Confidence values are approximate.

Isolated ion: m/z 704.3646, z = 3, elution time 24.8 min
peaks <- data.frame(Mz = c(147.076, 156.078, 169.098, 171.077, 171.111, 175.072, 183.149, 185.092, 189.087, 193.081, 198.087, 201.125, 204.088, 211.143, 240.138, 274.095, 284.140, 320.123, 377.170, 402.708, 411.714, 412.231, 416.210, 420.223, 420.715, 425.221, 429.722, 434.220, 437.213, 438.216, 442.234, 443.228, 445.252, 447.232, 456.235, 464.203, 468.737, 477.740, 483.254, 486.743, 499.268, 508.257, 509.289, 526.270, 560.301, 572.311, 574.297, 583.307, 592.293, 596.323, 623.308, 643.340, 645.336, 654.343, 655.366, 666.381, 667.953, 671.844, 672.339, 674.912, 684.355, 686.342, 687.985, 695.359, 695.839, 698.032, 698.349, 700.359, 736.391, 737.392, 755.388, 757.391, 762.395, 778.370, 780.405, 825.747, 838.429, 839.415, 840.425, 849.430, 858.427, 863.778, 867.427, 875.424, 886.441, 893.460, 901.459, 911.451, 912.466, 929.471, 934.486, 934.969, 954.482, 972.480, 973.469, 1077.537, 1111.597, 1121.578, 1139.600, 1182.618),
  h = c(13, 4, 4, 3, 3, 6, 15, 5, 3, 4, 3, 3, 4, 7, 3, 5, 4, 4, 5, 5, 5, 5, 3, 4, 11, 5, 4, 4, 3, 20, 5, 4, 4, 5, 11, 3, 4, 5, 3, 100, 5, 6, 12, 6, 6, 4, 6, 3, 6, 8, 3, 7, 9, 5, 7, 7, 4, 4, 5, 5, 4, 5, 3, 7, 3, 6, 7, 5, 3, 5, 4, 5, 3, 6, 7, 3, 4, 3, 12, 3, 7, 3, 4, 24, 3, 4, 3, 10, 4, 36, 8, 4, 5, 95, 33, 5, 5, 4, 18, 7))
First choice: SSTKPAAGGTAPLPPWKSPSSS - 0.99
PTMs: none; Chemical formula: C93H147N25O31; Share of listed intensity explained: 63%; Bonds covered: 14 of 21; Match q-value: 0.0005; Protein: Zyxin (ZYX, Q15942); Protein positions: 185-206; Observed mass: 2110.072 Da; Order not shown by the fragments: T3-A6, P12-L13, P19-S20
Interpreted peaks:
a2	147.076
internal PA	169.098
internal ST-18	171.077
b2	175.072
internal PL-28	183.149
internal SP	185.092
internal ST	189.087
y2	193.081
internal PL	211.143
internal PW	284.140
y4	377.170
b10-18^2+	420.715
b10^2+	429.722
y8^2+	438.216
b11-18^2+	456.235
y5	464.203
y9-18^2+	477.740
b5-18	483.254
y9^2+	486.743
internal PWKS	499.268
internal PPWK	509.289
b6	572.311
y11-17^2+	583.307
y6	592.293
internal PPWKS	596.323
b7	643.340
precursor-18^3+	698.349
b8	700.359
b9	757.391
y7	778.370
b10-18	840.425
b10	858.427
y8	875.424
b11-18	911.451
b11	929.471
y9-18	954.482
y9	972.480
b13-18	1121.578
b13	1139.600
y11	1182.618

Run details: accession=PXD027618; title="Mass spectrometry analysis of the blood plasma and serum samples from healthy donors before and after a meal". The origin of the sample is Homo sapiens. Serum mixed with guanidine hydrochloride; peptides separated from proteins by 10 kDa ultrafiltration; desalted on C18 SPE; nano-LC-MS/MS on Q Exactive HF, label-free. The peptides were analyzed without enzymatic digestion. The instrument used was Q Exactive HF.